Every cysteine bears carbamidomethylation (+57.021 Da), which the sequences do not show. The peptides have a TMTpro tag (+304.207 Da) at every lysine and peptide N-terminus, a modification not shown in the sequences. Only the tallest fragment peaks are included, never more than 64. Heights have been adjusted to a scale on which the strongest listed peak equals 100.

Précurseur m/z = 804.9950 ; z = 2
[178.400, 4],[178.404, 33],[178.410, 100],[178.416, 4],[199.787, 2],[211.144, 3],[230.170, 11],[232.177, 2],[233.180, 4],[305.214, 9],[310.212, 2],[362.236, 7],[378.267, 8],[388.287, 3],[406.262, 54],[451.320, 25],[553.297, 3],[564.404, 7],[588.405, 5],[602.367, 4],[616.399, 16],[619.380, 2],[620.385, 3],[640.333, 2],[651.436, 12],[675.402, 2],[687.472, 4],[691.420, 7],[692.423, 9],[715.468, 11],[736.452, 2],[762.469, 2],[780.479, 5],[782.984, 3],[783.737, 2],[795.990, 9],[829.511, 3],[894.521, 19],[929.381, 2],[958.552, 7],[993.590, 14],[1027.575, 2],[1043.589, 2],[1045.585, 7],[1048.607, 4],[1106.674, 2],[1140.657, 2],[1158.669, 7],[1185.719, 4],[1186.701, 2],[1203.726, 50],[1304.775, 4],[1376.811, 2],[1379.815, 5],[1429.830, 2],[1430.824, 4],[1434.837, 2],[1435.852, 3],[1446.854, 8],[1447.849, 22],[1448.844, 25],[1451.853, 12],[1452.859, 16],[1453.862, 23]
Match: TPLVNESLK
Confidence in the match: very strong
Alternative assignments: none
Modifications: only the fixed ones
Calculated monoisotopic mass: 1607.9744 Da
Mass error: +0.7 ppm
Explained intensity: 47%
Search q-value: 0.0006
Fragment annotation: 211.144 [int. PL], 305.214 [intact tag], 310.212 [int. PLV], 378.267 [a(1)], 406.262 [b(1)], 451.320 [y(1)], 553.297 [int. PLVNE], 564.404 [y(2)], 588.405 [a(3)], 602.367 [y(8)(2+)], 616.399 [b(3)], 640.333 [int. PLVNES], 651.436 [y(3)], 687.472 [a(4)], 715.468 [b(4)], 762.469 [y(4)-H2O], 780.479 [y(4)], 795.990 [prec-H2O(2+)], 829.511 [b(5)], 894.521 [y(5)], 958.552 [b(6)], 993.590 [y(6)], 1027.575 [b(7)-H2O], 1045.585 [b(7)], 1106.674 [y(7)], 1140.657 [b(8)-H2O], 1158.669 [b(8)], 1185.719 [y(8)-H2O], 1186.701 [y(8)-NH3], 1203.726 [y(8)]

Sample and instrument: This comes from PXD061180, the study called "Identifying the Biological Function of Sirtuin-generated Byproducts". The biological source of the sample is Homo sapiens. The digestion used trypsin. Peptides were fragmented with HCD and the spectra were recorded on Orbitrap Fusion Lumos.